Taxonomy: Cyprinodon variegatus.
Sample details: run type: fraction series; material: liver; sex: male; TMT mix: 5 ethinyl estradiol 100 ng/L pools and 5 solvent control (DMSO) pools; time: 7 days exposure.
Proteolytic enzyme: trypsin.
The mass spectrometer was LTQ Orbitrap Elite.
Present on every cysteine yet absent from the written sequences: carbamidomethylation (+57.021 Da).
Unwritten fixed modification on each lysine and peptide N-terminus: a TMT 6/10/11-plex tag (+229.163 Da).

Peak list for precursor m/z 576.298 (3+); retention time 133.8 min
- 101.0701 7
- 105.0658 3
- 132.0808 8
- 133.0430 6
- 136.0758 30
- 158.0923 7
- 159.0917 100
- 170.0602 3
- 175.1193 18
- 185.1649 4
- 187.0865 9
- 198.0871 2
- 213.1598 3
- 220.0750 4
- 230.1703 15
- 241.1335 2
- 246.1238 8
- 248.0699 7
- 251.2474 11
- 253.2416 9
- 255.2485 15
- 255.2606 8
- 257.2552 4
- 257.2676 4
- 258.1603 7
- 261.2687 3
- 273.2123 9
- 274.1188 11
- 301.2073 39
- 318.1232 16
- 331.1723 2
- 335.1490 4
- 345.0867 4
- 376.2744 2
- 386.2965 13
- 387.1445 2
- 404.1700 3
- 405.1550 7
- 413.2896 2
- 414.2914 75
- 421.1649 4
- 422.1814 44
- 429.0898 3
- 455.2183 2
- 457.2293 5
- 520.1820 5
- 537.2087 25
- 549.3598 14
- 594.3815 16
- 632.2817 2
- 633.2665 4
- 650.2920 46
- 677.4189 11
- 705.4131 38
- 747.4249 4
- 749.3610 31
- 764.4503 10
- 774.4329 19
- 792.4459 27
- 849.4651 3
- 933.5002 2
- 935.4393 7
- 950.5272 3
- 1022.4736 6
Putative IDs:
1. ALYQSWVLDSCR	99%
PTMs: only the fixed ones
Calculated mass: 1725.8711 Da
Share of listed intensity explained: 83%
Backbone bonds with an ion: 10 of 11
Source protein: NADPH--cytochrome P450 reductase (POR, A0A3Q2CN51)
Protein positions: 415-426
Protein's organism: Cyprinodon variegatus
Observed mass: 1725.872 Da
Stretches of unproven order: Y3-Q4
Peak identities: 175.1193 y1+; 335.1490 y2+; 422.1814 y3+; 537.2087 y4+; 650.2920 y5+; 749.3610 y6+; 935.4393 y7+; 1022.4736 y8+; 301.2073 b1+; 414.2914 b2+; 705.4131 b4+; 792.4459 b5+; 158.0923 y1-NH3+; 318.1232 y2-NH3+; 404.1700 y3-H2O+; 405.1550 y3-NH3+; 520.1820 y4-NH3+; 632.2817 y5-H2O+; 633.2665 y5-NH3+; 774.4329 b5-H2O+; 273.2123 a1+; 386.2965 a2+; 549.3598 a3+; 677.4189 a4+; 764.4503 a5+; 185.1649 internal-VL-CO; 213.1598 internal-VL; 220.0750 internal-SC-CO; 246.1238 internal-SW-CO; 248.0699 internal-SC; 274.1188 internal-SW; 101.0701 imm Q; 133.0430 imm C(cam); 136.0758 imm Y; 159.0917 imm W; 230.1703 tag ion